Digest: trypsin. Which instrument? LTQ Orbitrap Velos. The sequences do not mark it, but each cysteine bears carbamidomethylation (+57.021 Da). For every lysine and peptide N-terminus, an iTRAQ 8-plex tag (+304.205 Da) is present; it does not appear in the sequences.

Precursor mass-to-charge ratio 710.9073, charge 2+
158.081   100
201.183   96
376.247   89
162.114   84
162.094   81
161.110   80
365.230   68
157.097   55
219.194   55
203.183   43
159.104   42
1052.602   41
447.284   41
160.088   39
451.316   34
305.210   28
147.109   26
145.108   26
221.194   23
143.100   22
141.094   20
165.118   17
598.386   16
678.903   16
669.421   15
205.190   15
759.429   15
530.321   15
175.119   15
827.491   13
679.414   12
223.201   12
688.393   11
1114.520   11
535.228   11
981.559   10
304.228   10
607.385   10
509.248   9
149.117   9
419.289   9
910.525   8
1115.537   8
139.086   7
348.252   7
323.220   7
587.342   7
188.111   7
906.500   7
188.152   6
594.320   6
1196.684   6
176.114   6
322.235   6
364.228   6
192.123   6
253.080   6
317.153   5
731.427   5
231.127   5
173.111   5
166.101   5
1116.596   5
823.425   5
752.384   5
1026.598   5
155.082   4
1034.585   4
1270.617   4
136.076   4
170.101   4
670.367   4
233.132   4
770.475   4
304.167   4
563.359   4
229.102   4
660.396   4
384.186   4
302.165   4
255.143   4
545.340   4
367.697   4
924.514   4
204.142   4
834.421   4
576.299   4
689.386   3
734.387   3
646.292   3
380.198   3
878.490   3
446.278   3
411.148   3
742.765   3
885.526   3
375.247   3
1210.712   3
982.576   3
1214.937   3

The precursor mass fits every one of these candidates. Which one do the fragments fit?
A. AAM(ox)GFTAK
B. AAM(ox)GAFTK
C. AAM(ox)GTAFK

AAM(ox)GTAFK, choice C. Count the b and y ions that match: 6 for A, 6 for B and 10 for C.

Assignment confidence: 99%
Labelled peaks: 305.210 tag ion, 348.252 a1, 376.247 b1, 419.289 a2, 447.284 b2, 451.316 y1, 530.321 b3-CH4SO, 587.342 b4-CH4SO, 594.320 b3, 598.386 y2, 669.421 y3, 678.903 prec-CH4SO²⁺, 688.393 b5-CH4SO, 734.387 b5-H2O, 752.384 b5, 759.429 b6-CH4SO, 770.475 y4, 823.425 b6, 827.491 y5, 906.500 b7-CH4SO, 910.525 y6-CH4SO, 981.559 y7-CH4SO